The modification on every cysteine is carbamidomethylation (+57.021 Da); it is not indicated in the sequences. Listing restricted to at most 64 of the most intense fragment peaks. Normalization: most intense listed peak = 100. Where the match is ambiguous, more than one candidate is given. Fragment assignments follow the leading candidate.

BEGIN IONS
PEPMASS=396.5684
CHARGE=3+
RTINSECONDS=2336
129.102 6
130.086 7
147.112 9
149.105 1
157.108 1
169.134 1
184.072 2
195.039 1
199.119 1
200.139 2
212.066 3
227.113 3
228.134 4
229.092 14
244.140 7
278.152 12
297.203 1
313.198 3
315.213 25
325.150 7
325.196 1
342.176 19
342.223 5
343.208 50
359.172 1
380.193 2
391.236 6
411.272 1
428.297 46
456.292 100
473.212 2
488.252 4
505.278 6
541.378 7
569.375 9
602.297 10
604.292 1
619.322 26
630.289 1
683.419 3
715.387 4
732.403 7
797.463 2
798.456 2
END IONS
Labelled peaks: 147.112 = y1 | 278.152 = y2 | 391.236 = y3 | 505.278 = y4 | 619.322 = y5 | 732.403 = y6 | 244.140 = b2 | 343.208 = b3 | 456.292 = b4 | 569.375 = b5 | 683.419 = b6 | 797.463 = b7 | 129.102 = y1-H2O | 130.086 = y1-NH3 | 488.252 = y4-NH3 | 602.297 = y5-NH3 | 227.113 = b2-NH3 | 325.196 = b3-H2O | 315.213 = a3 | 428.297 = a4 | 541.378 = a5 | 200.139 = IN-CO internal | 228.134 = IN internal | 229.092 = NN internal | 342.176 = INN internal | 359.172 = NLM internal
Assignment: RSVLINNLMK
Conf.: 99%
Precursor mass error: -1.9 ppm; Backbone bonds with an ion: 8 of 9; Source protein: SERTA domain-containing protein 4 (SERTAD4, Q9NUC0); Residues: 128-137

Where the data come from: Taxon: Homo sapiens. The protease used was trypsin. Peptide fragmentation: HCD.